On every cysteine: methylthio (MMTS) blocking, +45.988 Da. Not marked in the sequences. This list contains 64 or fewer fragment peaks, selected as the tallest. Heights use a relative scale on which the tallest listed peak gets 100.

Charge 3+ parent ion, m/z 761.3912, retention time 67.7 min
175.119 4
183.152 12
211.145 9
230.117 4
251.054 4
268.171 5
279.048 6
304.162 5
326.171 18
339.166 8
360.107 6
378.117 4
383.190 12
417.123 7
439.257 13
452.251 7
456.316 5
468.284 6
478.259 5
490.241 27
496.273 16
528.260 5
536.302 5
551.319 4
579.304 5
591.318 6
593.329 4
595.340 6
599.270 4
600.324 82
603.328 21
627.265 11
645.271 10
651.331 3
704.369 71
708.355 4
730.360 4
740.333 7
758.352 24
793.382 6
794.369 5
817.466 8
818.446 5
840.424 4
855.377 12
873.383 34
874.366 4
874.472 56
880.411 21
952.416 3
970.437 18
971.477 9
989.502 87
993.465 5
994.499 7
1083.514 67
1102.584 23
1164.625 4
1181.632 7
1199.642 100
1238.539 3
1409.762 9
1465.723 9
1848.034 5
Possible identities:
  ECVGPLLDPLPLDGITLWER (firm, 99%)
PTMs: only the fixed ones
Calculated monoisotopic mass: 2281.1487 Da
Precursor error: +1.4 ppm
Explained intensity: 86%
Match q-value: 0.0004
From protein: Myotubularin phosphatase domain-containing protein (Tb06.3A7.200, Q585F9)
Position in protein: 1457-1476
Species: Trypanosoma brucei
Order not fixed by the main ion series: E1-C2, P5-L6
Peak identities:
175.12 → y_1
183.15 → internal PL-28
211.15 → internal PL
251.05 → a_2
279.05 → b_2
304.16 → y_2
326.17 → internal LDP
360.11 → b_3-18
378.12 → b_3
383.19 → internal PLDG
417.12 → b_4-18
439.26 → internal PLLD
490.24 → y_3
496.27 → internal PLDGI
536.30 → internal PLLDP
591.32 → y_10-18^2+
593.33 → internal PLPLDG
600.32 → y_10^2+
603.33 → y_4
627.27 → b_6-18
645.27 → b_6
704.37 → y_5
730.36 → a_7
740.33 → b_7-18
758.35 → b_7
817.47 → y_6
855.38 → b_8-18
873.38 → b_8
874.47 → y_7
952.42 → b_9-18
970.44 → b_9
971.48 → y_8-18
989.50 → y_8
1083.51 → b_10
1102.58 → y_9
1181.63 → y_10-18
1199.64 → y_10
1409.76 → y_12
1465.72 → b_14
1848.03 → y_16

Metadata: Origin (species): Trypanosoma brucei. Sample details: genotype: PIH1D1 RNAi knockdown. Peptides were generated by digestion with trypsin. Note that the instrument was TripleTOF 5600.